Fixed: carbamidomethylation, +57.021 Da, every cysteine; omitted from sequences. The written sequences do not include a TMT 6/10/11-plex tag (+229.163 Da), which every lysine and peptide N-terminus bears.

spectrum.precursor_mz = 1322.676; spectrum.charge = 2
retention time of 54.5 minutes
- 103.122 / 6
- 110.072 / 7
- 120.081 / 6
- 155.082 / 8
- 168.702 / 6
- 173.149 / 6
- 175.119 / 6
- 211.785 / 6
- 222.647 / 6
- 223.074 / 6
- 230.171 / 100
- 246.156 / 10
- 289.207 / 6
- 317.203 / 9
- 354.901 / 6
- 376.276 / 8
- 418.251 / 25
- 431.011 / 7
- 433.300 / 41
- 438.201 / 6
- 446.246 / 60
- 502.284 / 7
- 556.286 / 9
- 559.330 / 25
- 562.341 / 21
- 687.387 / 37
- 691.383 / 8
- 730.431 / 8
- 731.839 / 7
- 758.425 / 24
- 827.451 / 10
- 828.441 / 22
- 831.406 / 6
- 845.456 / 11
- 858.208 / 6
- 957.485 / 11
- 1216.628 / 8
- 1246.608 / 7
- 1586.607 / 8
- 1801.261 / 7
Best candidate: SELQASLEEAEASLEHEEGK
Chance of being right: 99%
Alternative assignments: none
Modifications: only the fixed ones | Elemental formula: C106[13C]8H184N26[15N]2O43 | Backbone bonds with an ion: 13 of 19 | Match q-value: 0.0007 | Measured neutral mass: 2643.337 Da
Fragment assignments: tag ion (230.171); b2 (446.246); y2 (433.300); b4 (687.387); a2 (418.251); b3 (559.330); b5 (758.425); y5 (828.441); y3 (562.341); b6 (845.456); y6 (957.485); b6-H2O (827.451); b1 (317.203); y4 (691.383); y1 (376.276); b9 (1216.628); a5 (730.431); Imm-H (110.072); a1 (289.207)

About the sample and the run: In terms of species, the sample is from Mus musculus. Experimental condition: strain: C57BL/6 background; material: tibialis anterior muscle; health: mixed: healthy and Duchenne muscular dystrophy models; time: 80 weeks of age; multiplexed genotypes: wild type, mdx, mdx52 (3 mice each); fraction: IEF fraction 01. Protein digestion was performed with trypsin. Setup: Q Exactive, HCD.